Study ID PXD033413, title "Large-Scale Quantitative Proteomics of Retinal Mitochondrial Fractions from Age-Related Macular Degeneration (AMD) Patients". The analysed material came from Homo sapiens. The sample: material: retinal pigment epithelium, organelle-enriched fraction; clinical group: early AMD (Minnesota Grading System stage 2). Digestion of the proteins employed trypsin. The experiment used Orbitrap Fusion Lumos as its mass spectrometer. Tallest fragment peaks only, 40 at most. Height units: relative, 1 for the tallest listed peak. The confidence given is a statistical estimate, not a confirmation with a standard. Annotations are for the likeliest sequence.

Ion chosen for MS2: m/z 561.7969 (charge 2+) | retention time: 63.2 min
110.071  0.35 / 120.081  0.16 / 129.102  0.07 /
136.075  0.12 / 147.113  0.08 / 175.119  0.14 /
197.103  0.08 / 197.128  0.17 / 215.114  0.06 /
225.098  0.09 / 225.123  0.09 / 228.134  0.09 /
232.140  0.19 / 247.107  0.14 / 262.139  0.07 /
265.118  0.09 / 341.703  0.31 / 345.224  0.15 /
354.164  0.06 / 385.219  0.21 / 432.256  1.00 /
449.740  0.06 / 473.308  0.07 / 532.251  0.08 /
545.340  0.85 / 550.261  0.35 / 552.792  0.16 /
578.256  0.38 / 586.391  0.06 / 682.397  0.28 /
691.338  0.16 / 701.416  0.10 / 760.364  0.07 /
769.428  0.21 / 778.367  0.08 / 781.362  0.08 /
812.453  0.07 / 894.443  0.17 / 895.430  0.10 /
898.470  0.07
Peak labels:
175.119	y1
232.140	y2
345.224	y3
432.256	y4
545.340	y5
682.397	y6
341.703	y6 2+
769.428	y7
385.219	y7 2+
898.470	y8
449.740	y8 2+
225.123	b2
354.164	b3
578.256	b5
691.338	b6
778.367	b7
215.114	y2-NH3
760.364	b7-H2O
197.128	a2
550.261	a5
552.792	p-H2O 2+
197.103	int SH-CO
225.098	int SH
110.071	Imm-H
Top candidate: (pyro)-QLESHLSLGR, 99%
PTMs: cyclisation to pyroglutamate on the N-terminus; Chemical formula: C48H79N15O16; Monoisotopic mass: 1121.5829 Da; Precursor error: -3.3 ppm; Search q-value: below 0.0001; Taxon: Homo sapiens; Residues the ladder does not order: Q1-L2